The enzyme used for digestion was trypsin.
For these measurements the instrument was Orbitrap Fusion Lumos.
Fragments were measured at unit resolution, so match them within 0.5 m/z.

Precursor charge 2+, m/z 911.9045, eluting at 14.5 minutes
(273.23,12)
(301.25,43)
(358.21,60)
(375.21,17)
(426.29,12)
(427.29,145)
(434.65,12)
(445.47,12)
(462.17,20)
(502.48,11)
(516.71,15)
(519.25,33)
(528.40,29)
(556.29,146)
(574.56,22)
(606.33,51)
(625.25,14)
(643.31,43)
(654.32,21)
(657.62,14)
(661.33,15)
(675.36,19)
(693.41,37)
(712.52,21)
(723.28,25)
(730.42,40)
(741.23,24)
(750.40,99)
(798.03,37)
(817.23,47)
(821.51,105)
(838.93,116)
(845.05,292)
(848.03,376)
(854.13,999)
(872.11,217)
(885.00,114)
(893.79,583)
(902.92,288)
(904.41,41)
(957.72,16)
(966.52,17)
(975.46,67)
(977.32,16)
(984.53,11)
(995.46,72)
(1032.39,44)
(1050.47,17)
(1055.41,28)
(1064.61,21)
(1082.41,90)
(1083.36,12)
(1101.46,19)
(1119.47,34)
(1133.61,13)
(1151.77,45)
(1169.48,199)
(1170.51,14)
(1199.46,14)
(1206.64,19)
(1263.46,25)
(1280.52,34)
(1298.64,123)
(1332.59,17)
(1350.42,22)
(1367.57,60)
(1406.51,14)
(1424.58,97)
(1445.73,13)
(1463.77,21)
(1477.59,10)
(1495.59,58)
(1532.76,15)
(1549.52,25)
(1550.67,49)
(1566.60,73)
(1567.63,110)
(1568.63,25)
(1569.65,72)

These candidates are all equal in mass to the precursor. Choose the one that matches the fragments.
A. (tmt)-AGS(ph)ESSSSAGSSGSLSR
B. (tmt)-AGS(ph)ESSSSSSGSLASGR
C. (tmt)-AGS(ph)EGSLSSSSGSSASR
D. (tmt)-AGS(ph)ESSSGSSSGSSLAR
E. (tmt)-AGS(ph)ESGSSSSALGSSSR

A, which is (tmt)-AGS(ph)ESSSSAGSSGSLSR. A count of matched b and y ions gives 15 for A, 9 for B, 7 for C, 9 for D and 11 for E.

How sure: 98%
Peaks accounted for:
* 273.23 = a1
* 301.25 = b1
* 375.21 = y3
* 427.29 = b3-H3PO4
* 519.25 = y5
* 556.29 = b4-H3PO4
* 606.33 = y6
* 643.31 = b5-H3PO4
* 654.32 = b4
* 693.41 = y7
* 723.28 = b5-H2O
* 730.42 = b6-H3PO4
* 741.23 = b5
* 750.40 = y8
* 821.51 = y9
* 902.92 = parent-H2O(2+)
* 904.41 = b8-H3PO4
* 975.46 = b9-H3PO4
* 995.46 = y11
* 1032.39 = b10-H3PO4
* 1055.41 = b9-H2O
* 1064.61 = y12-H2O
* 1082.41 = y12
* 1083.36 = y12 isotope
* 1119.47 = b11-H3PO4
* 1169.48 = y13
* 1170.51 = y13 isotope
* 1199.46 = b11-H2O
* 1206.64 = b12-H3PO4
* 1263.46 = b13-H3PO4
* 1280.52 = y14-H2O
* 1298.64 = y14
* 1367.57 = y15-H3PO4
* 1424.58 = y16-H3PO4
* 1463.77 = b15-H3PO4
* 1550.67 = b16-H3PO4